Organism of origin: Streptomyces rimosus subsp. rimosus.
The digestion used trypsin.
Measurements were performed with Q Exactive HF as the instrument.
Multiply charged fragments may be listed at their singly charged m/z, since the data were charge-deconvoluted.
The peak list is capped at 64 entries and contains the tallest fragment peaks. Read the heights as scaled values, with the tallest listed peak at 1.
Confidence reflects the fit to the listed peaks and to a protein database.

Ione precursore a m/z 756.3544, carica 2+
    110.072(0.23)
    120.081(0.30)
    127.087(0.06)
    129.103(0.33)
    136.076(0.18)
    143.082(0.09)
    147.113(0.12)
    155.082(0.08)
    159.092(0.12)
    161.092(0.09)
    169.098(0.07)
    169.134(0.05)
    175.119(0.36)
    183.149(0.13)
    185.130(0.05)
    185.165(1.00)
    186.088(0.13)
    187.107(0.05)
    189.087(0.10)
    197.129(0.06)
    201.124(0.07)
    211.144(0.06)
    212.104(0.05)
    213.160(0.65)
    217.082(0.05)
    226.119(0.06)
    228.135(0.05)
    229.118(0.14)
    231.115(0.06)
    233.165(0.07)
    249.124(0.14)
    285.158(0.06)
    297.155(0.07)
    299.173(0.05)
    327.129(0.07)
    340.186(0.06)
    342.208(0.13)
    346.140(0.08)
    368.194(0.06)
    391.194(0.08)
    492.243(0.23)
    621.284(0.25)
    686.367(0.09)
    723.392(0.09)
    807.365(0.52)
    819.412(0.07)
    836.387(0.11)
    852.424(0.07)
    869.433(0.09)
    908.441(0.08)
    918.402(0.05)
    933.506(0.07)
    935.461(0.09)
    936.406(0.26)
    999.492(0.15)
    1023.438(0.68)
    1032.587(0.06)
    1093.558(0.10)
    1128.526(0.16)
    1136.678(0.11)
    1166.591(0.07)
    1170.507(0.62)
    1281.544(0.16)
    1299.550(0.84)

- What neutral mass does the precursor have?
  The m/z less the proton mass (1.00728), all multiplied by 2, is 1510.694 Da.

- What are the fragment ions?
  175.119 = y(1) +R, 391.194 = y(3) +SE, 492.243 = y(4) +T, 621.284 = y(5) +E, 807.365 = y(6) +W, 936.406 = y(7) +E, 1023.438 = y(8) +S, 1170.507 = y(9) +F, 1299.550 = y(10) +E, 213.160 = b(2) +LV, 918.402 = y(7)-H2O, 1281.544 = y(10)-H2O, 185.165 = a(2), 161.092 = int TS-CO, 189.087 = int TS, 201.124 = int VE-CO, 217.082 = int SE, 229.118 = int VE, 120.081 = Imm-F, 159.092 = Imm-W

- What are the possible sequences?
  * LVEFSEWETSER: 99%

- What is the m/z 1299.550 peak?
  m/z 1299.550 is y(10): the last 10 residues (EFSEWETSER), charge 1+.

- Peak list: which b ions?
  b2.